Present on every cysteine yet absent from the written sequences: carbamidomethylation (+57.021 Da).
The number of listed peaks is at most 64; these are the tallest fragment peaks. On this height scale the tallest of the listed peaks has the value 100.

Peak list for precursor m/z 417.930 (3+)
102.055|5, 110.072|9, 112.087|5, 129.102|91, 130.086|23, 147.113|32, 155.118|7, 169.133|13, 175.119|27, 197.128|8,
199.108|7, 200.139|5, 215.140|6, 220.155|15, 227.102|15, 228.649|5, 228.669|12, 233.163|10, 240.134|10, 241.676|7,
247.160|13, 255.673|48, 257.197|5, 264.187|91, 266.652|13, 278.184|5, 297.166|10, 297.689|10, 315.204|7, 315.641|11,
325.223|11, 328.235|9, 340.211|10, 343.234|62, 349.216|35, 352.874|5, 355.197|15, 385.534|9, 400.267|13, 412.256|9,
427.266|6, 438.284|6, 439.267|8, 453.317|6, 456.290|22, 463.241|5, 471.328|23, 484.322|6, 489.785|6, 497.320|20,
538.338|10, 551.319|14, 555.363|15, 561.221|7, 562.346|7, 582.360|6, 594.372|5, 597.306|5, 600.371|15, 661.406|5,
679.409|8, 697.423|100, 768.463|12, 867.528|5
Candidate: KKQVAPEKPVK - 0.99
Bond coverage: 9 of 10 | Protein match: Activated RNA polymerase II transcriptional coactivator p15 (SUB1, P53999) | Residues: 28-38 | Protein's organism: Homo sapiens | Observed mass: 1250.768 Da | Order not fixed by the main ion series: P9-V10
Fragment assignments:
102.055|5 (Imm-E), 110.072|9 (n/a), 112.087|5 (n/a), 129.102|91 (b2++), 130.086|23 (y1-NH3+), 147.113|32 (y1+), 155.118|7 (n/a), 169.133|13 (int(PV-CO)), 175.119|27 (n/a), 197.128|8 (int(PV)),
199.108|7 (int(PE-CO)), 200.139|5 (n/a), 215.140|6 (n/a), 220.155|15 (n/a), 227.102|15 (int(PE)), 228.649|5 (n/a), 228.669|12 (n/a), 233.163|10 (n/a), 240.134|10 (n/a), 241.676|7 (n/a),
247.160|13 (n/a), 255.673|48 (n/a), 257.197|5 (b2+), 264.187|91 (n/a), 266.652|13 (n/a), 278.184|5 (b5++), 297.166|10 (n/a), 297.689|10 (n/a), 315.204|7 (n/a), 315.641|11 (n/a),
325.223|11 (y3-H2O+), 328.235|9 (n/a), 340.211|10 (y6-H2O++), 343.234|62 (y3+), 349.216|35 (y6++), 352.874|5 (n/a), 355.197|15 (int(PEK)), 385.534|9 (n/a), 400.267|13 (n/a), 412.256|9 (parent-NH3+++),
427.266|6 (int(KQVA)), 438.284|6 (n/a), 439.267|8 (n/a), 453.317|6 (y4-H2O+), 456.290|22 (n/a), 463.241|5 (n/a), 471.328|23 (y4+), 484.322|6 (b4+), 489.785|6 (y9-NH3++), 497.320|20 (n/a),
538.338|10 (b5-NH3+), 551.319|14 (int(PEKPV)), 555.363|15 (b5+), 561.221|7 (n/a), 562.346|7 (y10++), 582.360|6 (y5-H2O+), 594.372|5 (n/a), 597.306|5 (n/a), 600.371|15 (y5+), 661.406|5 (n/a),
679.409|8 (y6-H2O+), 697.423|100 (y6+), 768.463|12 (y7+), 867.528|5 (y8+)

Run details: Sample organism: Homo sapiens. The sample: material: cell line; strain: PEO1. Digestion: trypsin. Acquired with HCD fragmentation.